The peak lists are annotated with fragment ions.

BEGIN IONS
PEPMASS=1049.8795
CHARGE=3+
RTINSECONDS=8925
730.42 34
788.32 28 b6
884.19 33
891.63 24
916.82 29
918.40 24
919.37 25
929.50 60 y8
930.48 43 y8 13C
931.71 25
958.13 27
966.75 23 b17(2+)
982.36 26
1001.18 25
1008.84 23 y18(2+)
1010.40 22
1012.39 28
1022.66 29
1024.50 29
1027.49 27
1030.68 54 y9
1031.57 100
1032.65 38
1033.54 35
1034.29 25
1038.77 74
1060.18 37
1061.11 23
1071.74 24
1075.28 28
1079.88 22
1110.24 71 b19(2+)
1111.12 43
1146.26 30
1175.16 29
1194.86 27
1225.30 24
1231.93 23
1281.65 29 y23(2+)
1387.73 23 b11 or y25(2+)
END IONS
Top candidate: (+229.16)-SGVISDTELQQALSN(+0.98)GTWTPFNPVTVR (low, 40%); else (+229.16)-SGVISDTELQQ(+0.98)ALSNGTWTPFNPVTVR (very low, 10%); else (+229.16)-SGVISDTELQ(+0.98)QALSNGTWTPFNPVTVR (very low, 5%); else other (low, 45%)

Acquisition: The material is from Homo sapiens. Recorded for this sample: fraction: 17. Enzymatic digestion was performed using trypsin. The fragmentation method was CID, and the measurements were made on Orbitrap Fusion Lumos. Fragment tolerance: 0.5 m/z.